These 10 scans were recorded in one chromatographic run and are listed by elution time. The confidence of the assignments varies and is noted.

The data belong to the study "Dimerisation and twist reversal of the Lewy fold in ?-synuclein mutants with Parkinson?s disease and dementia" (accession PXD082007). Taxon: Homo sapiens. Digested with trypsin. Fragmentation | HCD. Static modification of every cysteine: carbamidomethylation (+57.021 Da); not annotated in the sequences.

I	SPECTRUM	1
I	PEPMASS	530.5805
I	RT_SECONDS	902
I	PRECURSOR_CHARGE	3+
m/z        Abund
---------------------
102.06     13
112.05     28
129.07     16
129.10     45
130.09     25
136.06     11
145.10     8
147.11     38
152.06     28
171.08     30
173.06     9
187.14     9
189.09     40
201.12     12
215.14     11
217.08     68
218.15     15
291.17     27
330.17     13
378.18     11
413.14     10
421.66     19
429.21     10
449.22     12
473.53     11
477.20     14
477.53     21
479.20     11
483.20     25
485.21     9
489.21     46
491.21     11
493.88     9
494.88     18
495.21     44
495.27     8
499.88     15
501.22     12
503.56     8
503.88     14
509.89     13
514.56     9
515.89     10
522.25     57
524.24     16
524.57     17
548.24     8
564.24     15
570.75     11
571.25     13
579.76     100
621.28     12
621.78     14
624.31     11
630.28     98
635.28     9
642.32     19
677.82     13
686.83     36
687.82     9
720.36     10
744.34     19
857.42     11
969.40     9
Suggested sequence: TDLTN(+0.98)GEHARSDSGK at M+1, 90%
Bond coverage: 9 of 14
Organism: Homo sapiens
Neutral mass: 1588.720 Da (M+1 peak)
Fragment annotation:
147.11  y1
291.17  y3
720.36  y7
857.42  y8
429.21  y8^2
522.25  y10^2
579.76  y11^2
630.28  y12^2
686.83  y13^2
744.34  y14^2
217.08  b2
330.17  b3
129.10  y1-18
130.09  y1-17
570.75  y11-18^2
571.25  y11-17^2
621.28  y12-18^2
621.78  y12-17^2
677.82  y13-18^2
189.09  a2
524.24  precursor-18^3
524.57  precursor-17^3
173.06  int(N(+0.98)G)
187.14  int(LT-28)
215.14  int(LT)
102.06  immonium E

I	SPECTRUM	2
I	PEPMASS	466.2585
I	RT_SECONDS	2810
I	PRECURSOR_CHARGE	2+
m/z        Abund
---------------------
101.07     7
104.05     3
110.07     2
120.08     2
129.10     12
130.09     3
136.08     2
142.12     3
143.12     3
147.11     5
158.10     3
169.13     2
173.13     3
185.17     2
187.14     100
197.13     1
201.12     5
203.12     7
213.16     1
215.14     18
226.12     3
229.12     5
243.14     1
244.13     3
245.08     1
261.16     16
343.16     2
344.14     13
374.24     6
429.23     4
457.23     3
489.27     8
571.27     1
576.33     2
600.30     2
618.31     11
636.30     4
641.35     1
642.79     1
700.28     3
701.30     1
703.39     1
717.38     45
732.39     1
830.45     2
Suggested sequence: TIVEDINK, 99%
Precursor mass error: +0.3 ppm
Bond coverage: 6 of 7
Neutral mass: 930.502 Da
Specificity: one end was not made by the enzyme
Fragment annotation:
147.11  y1
261.16  y2
374.24  y3
489.27  y4
618.31  y5
717.38  y6
215.14  b2
129.10  y1-18
130.09  y1-17
243.14  y2-18
244.13  y2-17
600.30  y5-18
197.13  b2-18
187.14  a2
185.17  int(IV-28)
201.12  int(VE-28)
213.16  int(IV)
229.12  int(VE)
245.08  int(ED)
343.16  int(DIN)
344.14  int(VED)
457.23  int(IVED)

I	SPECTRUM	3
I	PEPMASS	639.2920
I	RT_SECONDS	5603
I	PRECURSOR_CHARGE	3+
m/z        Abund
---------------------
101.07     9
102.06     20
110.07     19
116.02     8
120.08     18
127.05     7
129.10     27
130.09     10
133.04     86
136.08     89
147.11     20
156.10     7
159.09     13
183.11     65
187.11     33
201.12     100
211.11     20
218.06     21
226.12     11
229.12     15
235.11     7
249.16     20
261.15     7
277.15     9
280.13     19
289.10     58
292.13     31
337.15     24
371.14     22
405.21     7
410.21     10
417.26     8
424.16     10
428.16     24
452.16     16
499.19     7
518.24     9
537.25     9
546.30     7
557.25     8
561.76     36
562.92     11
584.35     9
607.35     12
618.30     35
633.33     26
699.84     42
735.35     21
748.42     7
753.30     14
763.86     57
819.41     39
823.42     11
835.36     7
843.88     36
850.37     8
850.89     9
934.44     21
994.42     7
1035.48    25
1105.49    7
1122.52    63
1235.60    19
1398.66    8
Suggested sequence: EVCGAYLSTDWSERNK at M+1, 99%
Bond coverage: 14 of 15
Organism: Homo sapiens
Neutral mass: 1914.854 Da (M+1 peak)
Fragment annotation:
147.11  y1
261.15  y2
417.26  y3
546.30  y4
633.33  y5
819.41  y6
410.21  y6^2
934.44  y7
1035.48  y8
518.24  y8^2
1122.52  y9
561.76  y9^2
1235.60  y10
618.30  y10^2
1398.66  y11
699.84  y11^2
735.35  y12^2
763.86  y13^2
843.88  y14^2
562.92  y14^3
229.12  b2
129.10  y1-18
130.09  y1-17
1105.49  y9-17
835.36  y14-17^2
211.11  b2-18
371.14  b3-18
428.16  b4-18
499.19  b5-18
102.06  a1
201.12  a2
218.06  int(CG)
235.11  int(AY)
249.16  int(YL-28)
277.15  int(YL)
289.10  int(CGA)
292.13  int(GAY)
405.21  int(GAYL)
452.16  int(CGAY)
133.04  immonium C(cam)
136.08  immonium Y
159.09  immonium W

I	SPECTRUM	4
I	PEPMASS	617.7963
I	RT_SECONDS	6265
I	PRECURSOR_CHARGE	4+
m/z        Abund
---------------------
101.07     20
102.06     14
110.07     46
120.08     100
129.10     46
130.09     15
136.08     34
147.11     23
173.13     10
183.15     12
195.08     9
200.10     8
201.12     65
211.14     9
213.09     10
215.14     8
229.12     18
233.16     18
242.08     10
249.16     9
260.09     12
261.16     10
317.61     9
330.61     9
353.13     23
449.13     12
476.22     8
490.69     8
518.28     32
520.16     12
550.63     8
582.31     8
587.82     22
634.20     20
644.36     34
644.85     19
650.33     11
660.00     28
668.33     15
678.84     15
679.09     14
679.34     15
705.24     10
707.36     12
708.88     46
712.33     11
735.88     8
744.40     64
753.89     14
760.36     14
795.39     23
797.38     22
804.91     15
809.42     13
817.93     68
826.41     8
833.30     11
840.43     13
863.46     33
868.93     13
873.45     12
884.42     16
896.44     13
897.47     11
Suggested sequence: CCQANAQFAEISENLRARSNK at M+1, 99%
Bond coverage: 11 of 20
Organism: Homo sapiens
Neutral mass: 2467.156 Da (M+1 peak)
Fragment annotation:
147.11  y1
261.16  y2
587.82  y10^2
644.36  y11^2
708.88  y12^2
744.40  y13^2
817.93  y14^2
449.13  b3
520.16  b4
634.20  b5
705.24  b6
833.30  b7
129.10  y1-18
130.09  y1-17
735.88  y13-17^2
809.42  y14-17^2
873.45  y15-17^2
476.22  int(QFAE)
101.07  immonium Q
102.06  immonium E
120.08  immonium F

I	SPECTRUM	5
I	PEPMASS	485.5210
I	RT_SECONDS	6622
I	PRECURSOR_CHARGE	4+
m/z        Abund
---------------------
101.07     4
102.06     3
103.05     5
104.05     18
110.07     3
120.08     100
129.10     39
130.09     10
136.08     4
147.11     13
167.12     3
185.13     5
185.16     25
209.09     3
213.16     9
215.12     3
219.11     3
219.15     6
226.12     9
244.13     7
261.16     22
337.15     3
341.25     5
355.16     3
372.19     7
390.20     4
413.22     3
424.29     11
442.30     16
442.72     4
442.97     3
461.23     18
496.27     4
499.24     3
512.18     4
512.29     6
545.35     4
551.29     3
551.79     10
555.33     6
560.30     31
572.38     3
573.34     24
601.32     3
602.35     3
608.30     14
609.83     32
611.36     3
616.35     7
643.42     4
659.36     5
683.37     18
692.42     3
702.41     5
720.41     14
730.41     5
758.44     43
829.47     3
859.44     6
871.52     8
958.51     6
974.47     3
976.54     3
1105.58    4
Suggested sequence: KVITMFVQRQVFAENK at M+1, 99%
Bond coverage: 12 of 15
Organism: Homo sapiens
Neutral mass: 1938.055 Da (M+1 peak)
Fragment annotation:
147.11  y1
261.16  y2
390.20  y3
461.23  y4
608.30  y5
496.27  y8^2
560.30  y9^2
609.83  y10^2
683.37  y11^2
341.25  b3
442.30  b4
573.34  b5
720.41  b6
616.35  b10^2
129.10  y1-18
130.09  y1-17
244.13  y2-17
372.19  y3-18
551.29  y9-18^2
551.79  y9-17^2
601.32  y10-17^2
424.29  b4-18
555.33  b5-18
730.41  b12-18^2
545.35  a5
692.42  a6
185.16  int(VI-28)
213.16  int(VI)
219.11  int(FA)
413.22  int(QRQ)
512.29  int(VQRQ)
101.07  immonium Q
102.06  immonium E
104.05  immonium M
120.08  immonium F

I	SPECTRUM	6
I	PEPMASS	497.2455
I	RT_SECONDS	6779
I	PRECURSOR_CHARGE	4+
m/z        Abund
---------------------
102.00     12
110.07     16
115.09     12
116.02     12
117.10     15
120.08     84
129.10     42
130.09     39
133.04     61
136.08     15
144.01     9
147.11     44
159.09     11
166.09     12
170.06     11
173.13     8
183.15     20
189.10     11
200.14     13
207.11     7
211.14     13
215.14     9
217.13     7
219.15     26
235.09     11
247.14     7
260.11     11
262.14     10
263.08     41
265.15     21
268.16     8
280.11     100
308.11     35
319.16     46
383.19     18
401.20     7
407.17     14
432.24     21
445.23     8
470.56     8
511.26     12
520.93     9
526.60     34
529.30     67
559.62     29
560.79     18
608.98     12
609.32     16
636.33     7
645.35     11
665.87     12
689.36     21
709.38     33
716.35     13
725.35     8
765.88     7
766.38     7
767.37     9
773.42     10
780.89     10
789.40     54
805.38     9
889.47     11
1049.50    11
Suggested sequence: CFVCSLCRKPFPIGDK at M+2, 99%
Bond coverage: 11 of 15
Organism: Homo sapiens
Neutral mass: 1984.953 Da (M+2 peak)
Fragment annotation:
147.11  y1
262.14  y2
319.16  y3
432.24  y4
529.30  y5
265.15  y5^2
773.42  y7
609.32  y10^2
665.87  y11^2
709.38  y12^2
789.40  y13^2
526.60  y13^3
559.62  y14^3
308.11  b2
407.17  b3
129.10  y1-18
130.09  y1-17
780.89  y13-17^2
133.04  a1
280.11  a2
183.15  int(PI-28)
211.14  int(PI)
219.15  int(FV-28)
247.14  int(FV)
260.11  int(VC)
268.16  int(PIG)
383.19  int(PIGD)
445.23  int(CRK)
120.08  immonium F

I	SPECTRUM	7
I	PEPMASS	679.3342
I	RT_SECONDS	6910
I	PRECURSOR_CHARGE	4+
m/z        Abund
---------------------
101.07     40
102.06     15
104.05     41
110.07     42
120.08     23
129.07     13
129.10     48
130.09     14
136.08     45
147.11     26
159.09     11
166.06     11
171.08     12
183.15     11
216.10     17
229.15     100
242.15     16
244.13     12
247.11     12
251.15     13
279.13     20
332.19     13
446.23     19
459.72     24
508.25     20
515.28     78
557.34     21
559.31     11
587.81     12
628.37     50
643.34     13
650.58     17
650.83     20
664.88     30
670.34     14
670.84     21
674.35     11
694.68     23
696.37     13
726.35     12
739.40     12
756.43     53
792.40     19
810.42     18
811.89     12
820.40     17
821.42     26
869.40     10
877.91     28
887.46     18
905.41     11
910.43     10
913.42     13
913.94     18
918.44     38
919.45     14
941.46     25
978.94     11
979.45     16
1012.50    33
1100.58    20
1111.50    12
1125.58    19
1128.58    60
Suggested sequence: KDSALIQMADGNQSQLAMNHLNGQK at M+2, 99%
Bond coverage: 17 of 24
Organism: Homo sapiens
Neutral mass: 2713.308 Da (M+2 peak)
Fragment annotation:
147.11  y1
332.19  y3
446.23  y4
559.31  y5
696.37  y6
810.42  y7
941.46  y8
1012.50  y9
1125.58  y10
670.84  y12^2
820.40  y15^2
877.91  y16^2
913.42  y17^2
978.94  y18^2
244.13  b2
515.28  b5
628.37  b6
756.43  b7
887.46  b8
129.10  y1-18
130.09  y1-17
726.35  y13-17^2
811.89  y15-17^2
869.40  y16-17^2
739.40  b7-17
216.10  int(QS)
242.15  int(IQ)
251.15  int(HL)
101.07  immonium Q
104.05  immonium M
110.07  immonium H

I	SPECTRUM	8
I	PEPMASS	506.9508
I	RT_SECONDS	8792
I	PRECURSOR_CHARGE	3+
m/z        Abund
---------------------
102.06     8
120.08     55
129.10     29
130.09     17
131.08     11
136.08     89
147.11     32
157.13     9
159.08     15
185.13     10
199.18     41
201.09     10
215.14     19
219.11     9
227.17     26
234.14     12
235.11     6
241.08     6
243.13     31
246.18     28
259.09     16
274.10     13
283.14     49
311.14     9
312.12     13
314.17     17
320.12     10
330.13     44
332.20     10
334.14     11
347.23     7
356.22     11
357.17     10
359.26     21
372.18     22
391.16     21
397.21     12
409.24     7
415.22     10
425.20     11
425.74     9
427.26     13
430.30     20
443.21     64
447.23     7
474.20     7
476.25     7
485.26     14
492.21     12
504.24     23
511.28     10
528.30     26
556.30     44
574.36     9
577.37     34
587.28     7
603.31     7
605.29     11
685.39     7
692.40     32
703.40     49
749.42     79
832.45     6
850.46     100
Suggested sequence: ILEEAITGDFALVK, 99%
Precursor mass error: -2.3 ppm
Bond coverage: 12 of 13
Organism: Homo sapiens
Neutral mass: 1517.831 Da
Specificity: one end was not made by the enzyme
Fragment annotation:
147.11  y1
246.18  y2
359.26  y3
430.30  y4
577.37  y5
692.40  y6
749.42  y7
850.46  y8
425.74  y8^2
227.17  b2
356.22  b3
485.26  b4
556.30  b5
129.10  y1-18
130.09  y1-17
832.45  y8-18
199.18  a2
528.30  a5
131.08  int(TG-28)
157.13  int(AI-28)
159.08  int(TG)
185.13  int(AI)
201.09  int(EA)
215.14  int(IT)
219.11  int(FA)
241.08  int(EE-18)
243.13  int(LE)
259.09  int(EE)
274.10  int(TGD)
312.12  int(EEA-18)
314.17  int(EAI)
320.12  int(GDF)
330.13  int(EEA)
332.20  int(FAL)
334.14  int(DFA)
372.18  int(LEE)
391.16  int(GDFA)
415.22  int(EAIT)
443.21  int(LEEA)
102.06  immonium E
120.08  immonium F

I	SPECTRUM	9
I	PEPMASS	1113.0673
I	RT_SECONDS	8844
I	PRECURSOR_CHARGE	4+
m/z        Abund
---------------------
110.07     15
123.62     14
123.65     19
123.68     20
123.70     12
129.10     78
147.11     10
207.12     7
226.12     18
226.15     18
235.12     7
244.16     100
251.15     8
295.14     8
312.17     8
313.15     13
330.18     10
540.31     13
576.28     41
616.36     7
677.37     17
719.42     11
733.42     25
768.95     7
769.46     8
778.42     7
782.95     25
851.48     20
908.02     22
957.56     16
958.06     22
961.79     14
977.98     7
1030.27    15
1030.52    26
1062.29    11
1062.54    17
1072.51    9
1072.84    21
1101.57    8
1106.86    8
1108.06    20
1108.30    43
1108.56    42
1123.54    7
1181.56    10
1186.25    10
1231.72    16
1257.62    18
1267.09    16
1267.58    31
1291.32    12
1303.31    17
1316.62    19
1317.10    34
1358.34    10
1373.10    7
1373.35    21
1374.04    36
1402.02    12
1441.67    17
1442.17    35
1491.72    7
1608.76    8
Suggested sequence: SNKPIHTIILNPHVHLVGDDAACIAYIRLTQYMDGSGMPK at M+3, 80%; alternatively SNKPIHTIILNPHVHLVGDDAACIAYIRLTQ(+0.98)YMDGSGMPK at M+2, 10%
The 1 Da shift has two readings: isotope or deamidation.
Organism: Homo sapiens
Neutral mass: 4448.240 Da (M+3 peak)
Fragment annotation, taking the likeliest candidate:
147.11  y1
244.16  y2
576.28  y6
1123.54  y20^2
1316.62  y24^2
1072.51  y29^3
330.18  b3
540.31  b5
677.37  b6
778.42  b7
1231.72  b11
616.36  b11^2
733.42  b13^2
782.95  b14^2
851.48  b15^2
908.02  b16^2
957.56  b17^2
129.10  y1-18
226.15  y2-18
312.17  b3-18
313.15  b3-17
1108.06  precursor-17^4
110.07  immonium H
958.06  b17^2 M+1
1072.84  y29^3 M+1
1108.30  precursor-17^4 M+1
1108.56  precursor-17^4 M+2

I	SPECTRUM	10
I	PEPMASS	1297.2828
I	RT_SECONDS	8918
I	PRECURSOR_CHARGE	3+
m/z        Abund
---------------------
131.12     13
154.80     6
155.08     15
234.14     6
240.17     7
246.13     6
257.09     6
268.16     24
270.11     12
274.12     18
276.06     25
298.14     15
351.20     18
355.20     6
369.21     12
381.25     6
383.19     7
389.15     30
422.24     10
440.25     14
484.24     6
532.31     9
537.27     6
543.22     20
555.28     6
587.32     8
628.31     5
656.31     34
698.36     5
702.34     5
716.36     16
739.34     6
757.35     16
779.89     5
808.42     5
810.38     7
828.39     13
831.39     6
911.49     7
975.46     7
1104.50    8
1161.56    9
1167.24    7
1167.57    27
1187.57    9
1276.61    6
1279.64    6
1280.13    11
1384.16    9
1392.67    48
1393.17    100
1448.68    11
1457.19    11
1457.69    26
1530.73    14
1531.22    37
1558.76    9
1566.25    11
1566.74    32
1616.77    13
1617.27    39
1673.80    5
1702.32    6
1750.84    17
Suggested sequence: ICDPGLTAFEPEALGNLVEGMDFHRFYFENALSK at M+2, 60%; alternatively ICDPGLTAFEPEALGN(+0.98)LVEGMDFHRFYFENALSK at M+1, 30%
The 1 Da shift has two readings: isotope or deamidation.
Organism: Homo sapiens
Neutral mass: 3888.827 Da (M+2 peak)
Fragment annotation, taking the likeliest candidate:
234.14  y2
532.31  y5
808.42  y7
1558.76  y12
779.89  y12^2
1673.80  y13
1187.57  y20^2
1392.67  y24^2
1457.19  y25^2
1530.73  y26^2
1566.25  y27^2
1616.77  y28^2
1167.24  y31^3
274.12  b2
389.15  b3
543.22  b5
656.31  b6
757.35  b7
828.39  b8
975.46  b9
1104.50  b10
1384.16  y24-17^2
1448.68  y25-17^2
739.34  b7-18
810.38  b8-18
246.13  a2
628.31  a6
268.16  int(PGL)
270.11  int(DPG)
298.14  int(PEA)
369.21  int(PGLT)
383.19  int(DPGL)
440.25  int(PGLTA)
587.32  int(PGLTAF)
1167.57  y31^3 M+1
1393.17  y24^2 M+1
1457.69  y25^2 M+1
1531.22  y26^2 M+1
1566.74  y27^2 M+1
1617.27  y28^2 M+1